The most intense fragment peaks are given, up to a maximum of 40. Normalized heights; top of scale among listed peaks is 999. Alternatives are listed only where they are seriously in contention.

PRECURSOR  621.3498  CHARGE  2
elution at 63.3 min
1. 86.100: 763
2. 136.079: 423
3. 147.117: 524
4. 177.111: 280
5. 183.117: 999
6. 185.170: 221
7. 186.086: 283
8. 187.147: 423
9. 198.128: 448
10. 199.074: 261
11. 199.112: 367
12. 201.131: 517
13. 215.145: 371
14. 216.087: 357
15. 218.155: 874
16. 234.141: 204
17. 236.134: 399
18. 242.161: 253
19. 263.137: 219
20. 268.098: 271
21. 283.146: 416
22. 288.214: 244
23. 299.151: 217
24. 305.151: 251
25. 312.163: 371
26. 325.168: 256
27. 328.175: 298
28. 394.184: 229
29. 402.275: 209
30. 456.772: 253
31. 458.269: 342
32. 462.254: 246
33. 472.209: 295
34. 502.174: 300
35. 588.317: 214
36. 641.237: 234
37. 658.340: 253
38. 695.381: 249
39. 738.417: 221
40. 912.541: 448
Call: ISEPNALDAIAK (confidence 0.90)
Modified residues: none
Formula: C54H92N14O19
Error: +15.1 ppm
Share of listed intensity explained: 37%
Backbone bonds with an ion: 4 of 11
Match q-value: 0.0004
Neutral mass: 1240.685 Da
Explained peaks: y1 147.117, y2 218.155, y9 912.541, y9++ 456.772, b2 201.131, b2-H2O 183.117, b3-H2O 312.163, int PNA 283.146, immonium L/I 86.100

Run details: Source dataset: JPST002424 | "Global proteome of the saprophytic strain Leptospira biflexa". Leptospira biflexa cell proteins separated by SDS-PAGE; lanes cut into sections, in-gel digested, analysed by LC-MS/MS on a Q Exactive. Conditions of this sample: organism: Leptospira biflexa; strain: serovar Patoc strain Patoc 1 (Paris); fraction: gel section 9. Proteolysis: trypsin. Data acquired on Q Exactive.